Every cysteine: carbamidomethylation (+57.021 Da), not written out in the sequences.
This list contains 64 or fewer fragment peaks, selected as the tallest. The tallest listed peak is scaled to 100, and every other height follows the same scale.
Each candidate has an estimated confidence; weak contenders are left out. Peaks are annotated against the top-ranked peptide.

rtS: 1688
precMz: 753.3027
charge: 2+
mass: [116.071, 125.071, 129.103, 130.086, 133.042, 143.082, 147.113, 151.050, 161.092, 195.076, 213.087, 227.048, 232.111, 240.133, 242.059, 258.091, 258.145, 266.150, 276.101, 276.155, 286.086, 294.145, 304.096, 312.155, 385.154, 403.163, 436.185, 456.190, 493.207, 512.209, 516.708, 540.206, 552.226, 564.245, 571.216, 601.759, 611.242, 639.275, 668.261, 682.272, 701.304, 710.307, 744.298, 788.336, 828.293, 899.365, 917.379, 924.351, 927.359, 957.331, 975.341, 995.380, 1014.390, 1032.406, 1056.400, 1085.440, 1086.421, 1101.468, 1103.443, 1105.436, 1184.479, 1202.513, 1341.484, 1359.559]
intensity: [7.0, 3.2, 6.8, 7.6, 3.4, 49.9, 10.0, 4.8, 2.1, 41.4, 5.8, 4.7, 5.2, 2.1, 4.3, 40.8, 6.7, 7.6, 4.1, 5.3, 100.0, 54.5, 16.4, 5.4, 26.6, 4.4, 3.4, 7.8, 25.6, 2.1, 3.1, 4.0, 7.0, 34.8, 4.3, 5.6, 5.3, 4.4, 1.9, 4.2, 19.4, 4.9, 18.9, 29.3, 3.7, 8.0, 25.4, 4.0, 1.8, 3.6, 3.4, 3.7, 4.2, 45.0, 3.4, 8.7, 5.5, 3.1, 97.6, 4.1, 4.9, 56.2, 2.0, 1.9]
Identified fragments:
116.071: a1
129.103: y1-H2O
130.086: y1-NH3
133.042: C(cam) immonium
147.113: y1
258.145: y2-H2O
276.101: a2
276.155: y2
286.086: b2-H2O
304.096: b2
385.154: b3-H2O
403.163: b3
436.185: y3
456.190: b4-H2O
493.207: y4
516.708: y9^2
552.226: y10^2
564.245: y5
571.216: b5-H2O
601.759: y11^2
701.304: y6
744.298: parent-H2O^2
788.336: y7
899.365: y8-H2O
917.379: y8
924.351: b8-H2O
1014.390: y9-H2O
1032.406: y9
1085.440: y10-H2O
1086.421: y10-NH3
1103.443: y10
1202.513: y11
1341.484: b12-H2O
Assignment: [Acetyl]-TCVADESHAGCEK
Chance of being right: 75%
Could also be: something else [25%]

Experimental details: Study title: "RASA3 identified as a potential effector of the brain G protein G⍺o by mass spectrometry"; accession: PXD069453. The specimen is from Mus musculus. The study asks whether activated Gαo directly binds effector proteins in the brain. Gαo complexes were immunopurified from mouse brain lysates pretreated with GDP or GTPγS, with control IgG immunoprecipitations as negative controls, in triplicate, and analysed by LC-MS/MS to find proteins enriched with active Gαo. Conditions of this sample: material: whole brain lysate immunoprecipitate; treatment: anti-Gαo IP, GTPγS; dose: 100 µM nucleotide; extract: gel plug in-gel tryptic digest. Digested with trypsin. The peptides were measured on Q Exactive Plus.